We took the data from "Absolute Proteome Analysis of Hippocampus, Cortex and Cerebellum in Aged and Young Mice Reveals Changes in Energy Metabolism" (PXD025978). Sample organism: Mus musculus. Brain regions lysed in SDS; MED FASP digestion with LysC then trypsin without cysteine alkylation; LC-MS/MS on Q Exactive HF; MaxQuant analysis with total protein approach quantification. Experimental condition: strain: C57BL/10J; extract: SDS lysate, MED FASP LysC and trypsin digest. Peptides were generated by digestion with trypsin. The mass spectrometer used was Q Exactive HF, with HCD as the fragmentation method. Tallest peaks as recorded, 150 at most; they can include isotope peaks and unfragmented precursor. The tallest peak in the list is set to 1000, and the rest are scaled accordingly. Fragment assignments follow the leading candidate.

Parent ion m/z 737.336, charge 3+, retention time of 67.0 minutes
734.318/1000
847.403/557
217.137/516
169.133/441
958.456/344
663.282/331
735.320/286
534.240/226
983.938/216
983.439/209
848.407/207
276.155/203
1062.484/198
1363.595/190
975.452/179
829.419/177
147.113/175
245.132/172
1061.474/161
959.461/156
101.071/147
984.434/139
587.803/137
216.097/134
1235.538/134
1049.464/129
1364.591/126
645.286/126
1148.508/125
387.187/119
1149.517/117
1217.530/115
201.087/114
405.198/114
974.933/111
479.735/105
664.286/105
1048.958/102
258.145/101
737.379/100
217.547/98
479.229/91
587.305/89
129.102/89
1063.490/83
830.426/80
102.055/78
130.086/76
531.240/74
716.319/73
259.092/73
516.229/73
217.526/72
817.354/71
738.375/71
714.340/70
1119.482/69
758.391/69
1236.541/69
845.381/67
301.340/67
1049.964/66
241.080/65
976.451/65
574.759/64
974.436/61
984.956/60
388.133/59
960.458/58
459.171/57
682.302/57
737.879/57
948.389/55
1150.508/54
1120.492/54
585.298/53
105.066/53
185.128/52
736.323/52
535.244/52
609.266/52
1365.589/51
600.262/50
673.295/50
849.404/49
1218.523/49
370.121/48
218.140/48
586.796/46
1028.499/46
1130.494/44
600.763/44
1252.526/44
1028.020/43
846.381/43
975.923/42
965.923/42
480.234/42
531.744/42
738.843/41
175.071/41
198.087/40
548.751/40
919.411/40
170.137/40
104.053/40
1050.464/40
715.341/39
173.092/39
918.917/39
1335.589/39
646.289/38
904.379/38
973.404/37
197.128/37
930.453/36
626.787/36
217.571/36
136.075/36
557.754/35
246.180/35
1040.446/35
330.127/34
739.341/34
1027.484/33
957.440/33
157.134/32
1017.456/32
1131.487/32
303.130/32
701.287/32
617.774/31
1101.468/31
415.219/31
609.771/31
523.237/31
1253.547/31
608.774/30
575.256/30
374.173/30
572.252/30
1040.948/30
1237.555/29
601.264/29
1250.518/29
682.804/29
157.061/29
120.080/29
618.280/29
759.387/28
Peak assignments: Imm-Q (101.071), Imm-E (102.055), Imm-M (104.053), y1-H2O (129.102), y1-NH3 (130.086), y1 (147.113), internal SS-H2O (157.061), internal IA-CO (157.134), internal AE-CO (173.092), internal SS (175.071), internal IA (185.128), internal SQ-H2O (198.087), internal AE (201.087), internal SQ (216.097), a2 (217.137), internal EE-H2O (241.080), b2 (245.132), y2-H2O (258.145), internal EE (259.092), y2 (276.155), internal SSQ (303.130), internal AEE (330.127), internal EEE-H2O (370.121), b3 (374.173), y3-H2O (387.187), internal EEE (388.133), y3 (405.198), b7++ (415.219), internal AEEE (459.171), y8-H2O++ (479.229), b8++ (479.735), b8++ isotope (480.234), y4-H2O (516.229), y9-NH3++ (523.237), b9++ (531.240), b9++ isotope (531.744), y4 (534.240), y4 isotope (535.244), b10++ (574.759), b10++ isotope (575.256), b11-H2O++ (609.266), b11-H2O++ isotope (609.771), y5 (663.282), y5 isotope (664.286), b12-H2O++ (673.295), b12++ (682.302), b12++ isotope (682.804), y6 (734.318), y6 isotope (735.320), y6 2nd isotope (736.323), b6 (758.391), b6 isotope (759.387), b7 (829.419), b7 isotope (830.426), y7 (847.403), y7 isotope (848.407), y7 2nd isotope (849.404), y16++ (918.917), y16++ isotope (919.411), b8 (958.456), b8 isotope (959.461), b8 2nd isotope (960.458), y17-H2O++ (974.436), y17-NH3++ (974.933), y17++ (983.439), y17++ isotope (983.938), y17++ 2nd isotope (984.434), y18-NH3++ (1040.446), y18-NH3++ isotope (1040.948), y18++ (1048.958), y18++ isotope (1049.464), y18++ 2nd isotope (1049.964), y18++ 3rd isotope (1050.464), b9 (1061.474), y9 (1062.484), y9 isotope (1063.490), b10-H2O (1130.494), b10 (1148.508), b10 isotope (1149.517), b11-H2O (1217.530), b11-H2O isotope (1218.523), b11 (1235.538), b11 isotope (1236.541), y11 (1252.526), b12 (1363.595), b12 isotope (1364.591), b12 2nd isotope (1365.589)
Proposed peptide: LMEDRIAECSSQLAEEEEK
Posterior probability: 99%
Modifications: none
Elemental formula: C89H148N24O37S2
Cleavages seen: 16 of 18
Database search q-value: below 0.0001
Protein: Myosin-10 (Myh10, Q61879)
Protein's organism: Mus musculus
Stretches of unproven order: D4-I6